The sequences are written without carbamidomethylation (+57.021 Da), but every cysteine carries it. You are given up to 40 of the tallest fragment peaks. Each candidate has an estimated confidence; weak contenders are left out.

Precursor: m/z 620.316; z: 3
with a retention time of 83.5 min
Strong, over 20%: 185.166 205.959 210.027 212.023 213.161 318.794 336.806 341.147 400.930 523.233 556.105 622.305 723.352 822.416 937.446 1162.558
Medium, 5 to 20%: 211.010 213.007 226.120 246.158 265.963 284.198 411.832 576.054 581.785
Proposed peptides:
1. VIAAVENPQDVTVCSTR - 99%
Modifications: only the fixed ones
Matched intensity: 64%
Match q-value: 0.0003
Order not shown by the fragments: V1-I2, A4-N7, P8-Q9, C14-R17
Ion assignments: 523.233 -> y4, 622.305 -> y5, 723.352 -> y6, 822.416 -> y7, 937.446 -> y8, 1162.558 -> y10, 581.785 -> y10^2+, 213.161 -> b2, 284.198 -> b3, 185.166 -> a2, 226.120 -> internal PQ, 341.147 -> internal ENP

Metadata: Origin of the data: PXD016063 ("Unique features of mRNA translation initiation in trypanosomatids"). Species in the dataset: Leishmania tarentolae and Trypanosoma cruzi strain CL Brener. Proteins precipitated with ammonium acetate in methanol, trypsin digested, analysed by nanoLC-MS/MS on a Q Exactive Plus with EASY-nLC 1000. Enzymatic digestion was performed using trypsin.